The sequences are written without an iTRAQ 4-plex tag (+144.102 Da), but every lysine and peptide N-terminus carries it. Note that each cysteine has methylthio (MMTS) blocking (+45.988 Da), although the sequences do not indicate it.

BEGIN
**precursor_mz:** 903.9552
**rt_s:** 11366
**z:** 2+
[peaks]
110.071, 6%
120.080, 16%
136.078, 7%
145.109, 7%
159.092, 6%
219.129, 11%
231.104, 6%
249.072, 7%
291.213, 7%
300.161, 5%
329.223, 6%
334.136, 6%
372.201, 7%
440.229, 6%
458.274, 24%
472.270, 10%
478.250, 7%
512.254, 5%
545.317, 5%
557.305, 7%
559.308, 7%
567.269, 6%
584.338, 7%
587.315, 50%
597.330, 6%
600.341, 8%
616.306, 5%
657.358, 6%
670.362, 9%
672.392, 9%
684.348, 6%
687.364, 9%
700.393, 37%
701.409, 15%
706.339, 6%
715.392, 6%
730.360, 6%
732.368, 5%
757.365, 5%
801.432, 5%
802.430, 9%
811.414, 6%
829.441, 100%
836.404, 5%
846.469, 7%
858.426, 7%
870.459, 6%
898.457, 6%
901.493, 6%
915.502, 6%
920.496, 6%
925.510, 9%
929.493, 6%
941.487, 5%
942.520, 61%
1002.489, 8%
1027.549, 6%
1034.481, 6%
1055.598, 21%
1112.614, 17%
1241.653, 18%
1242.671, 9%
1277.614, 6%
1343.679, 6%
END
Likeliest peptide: ALEELELLGEVFADD
Assignment confidence: near certain
Molecular formula: C78[13C]3H127N16[15N]O29
Explained intensity: 52%
Cleavages seen: 10 of 14
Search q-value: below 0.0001
Protein match: Cell shape-determining protein MreB (mreB, A0A2W1KDQ0)
Residues: 333-347
Precursor neutral mass: 1805.896 Da
Matched peaks: 249.07 y2 | 329.22 b2 | 458.27 b3 | 587.32 b4 | 700.39 b5 | 829.44 b6 | 942.52 b7 | 1055.60 b8 | 1112.61 b9 | 1241.65 b10 | 811.41 b6-H2O | 334.14 FAD internal | 120.08 immonium F | 145.11 cleaved tag

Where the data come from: In terms of species, the sample is from Acidithiobacillus ferrooxidans ATCC 53993. Sample details: strain: ATCC 53993; material: cells; itraq mix: control (114), adapted to 100 mM CdSO4 (115), 60 min shock in 75 mM CdSO4 (116). Protease: trypsin. Acquisition instrument: TripleTOF 5600.